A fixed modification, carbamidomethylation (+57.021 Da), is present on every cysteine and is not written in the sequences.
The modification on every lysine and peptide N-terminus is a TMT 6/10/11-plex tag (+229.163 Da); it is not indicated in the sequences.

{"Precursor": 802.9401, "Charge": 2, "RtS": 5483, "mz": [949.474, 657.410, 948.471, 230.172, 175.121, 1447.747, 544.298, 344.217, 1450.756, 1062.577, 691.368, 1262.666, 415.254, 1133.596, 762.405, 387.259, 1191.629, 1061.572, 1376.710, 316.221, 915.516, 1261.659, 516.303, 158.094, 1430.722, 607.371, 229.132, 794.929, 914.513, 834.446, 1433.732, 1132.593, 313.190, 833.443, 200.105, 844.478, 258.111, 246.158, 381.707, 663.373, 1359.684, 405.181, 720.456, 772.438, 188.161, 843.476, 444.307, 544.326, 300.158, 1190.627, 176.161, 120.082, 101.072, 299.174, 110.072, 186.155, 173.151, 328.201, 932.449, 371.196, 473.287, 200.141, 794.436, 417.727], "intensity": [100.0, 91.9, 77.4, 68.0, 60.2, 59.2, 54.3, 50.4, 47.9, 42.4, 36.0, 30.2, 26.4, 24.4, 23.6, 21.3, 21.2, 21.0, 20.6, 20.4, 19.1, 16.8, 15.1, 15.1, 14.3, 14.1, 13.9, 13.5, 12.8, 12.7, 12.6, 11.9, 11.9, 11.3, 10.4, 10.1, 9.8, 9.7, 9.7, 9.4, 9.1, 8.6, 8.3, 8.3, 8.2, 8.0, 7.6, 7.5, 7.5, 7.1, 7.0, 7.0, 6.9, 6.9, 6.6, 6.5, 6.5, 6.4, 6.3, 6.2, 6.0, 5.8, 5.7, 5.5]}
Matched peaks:
175.12 y1 +R
246.16 y2 +A
473.29 y4 +QV
544.33 y5 +A
657.41 y6 +L
772.44 y7 +D
843.48 y8 +A
914.51 y9 +A
1190.63 y11 +EF
1261.66 y12 +A
344.22 b1 +N
415.25 b2 +A
544.30 b3 +E
691.37 b4 +F
762.41 b5 +A
833.44 b6 +A
948.47 b7 +D
1132.59 b9 +LA
158.09 y1-NH3
229.13 y2-NH3
328.20 y3-NH3
316.22 a1
387.26 a2
516.30 a3
663.37 a4
200.11 int. AQ
258.11 int. AAD
299.17 int. AQV
300.16 int. ADL
313.19 int. LAQ
371.20 int. AADL
405.18 int. FAAD
101.07 imm(Q)
120.08 imm(F)
230.17 cleaved tag
Interpretation: NAEFAADLAQVAR, probability 0.99
Modified residues: only the fixed ones
Molecular formula: C67[13C]4H114N19[15N]O22
Calculated mass: 1603.8521 Da
Protein: Swt1-like HEPN domain-containing protein (Dhaf_0639, B8FV58)
Residues: 203-215
Taxon: Desulfitobacterium hafniense
Residues whose order the peaks leave open: Q10-V11

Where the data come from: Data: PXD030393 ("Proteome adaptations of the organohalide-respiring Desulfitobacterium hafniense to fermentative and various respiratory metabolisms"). The material is from Desulfitobacterium hafniense DCB-2. The sample: strain: DCB-2; material: cells; extract: OFF-Gel peptide fraction; fraction: 01. Digestion of the proteins employed trypsin. Measured on Orbitrap Fusion Lumos (HCD).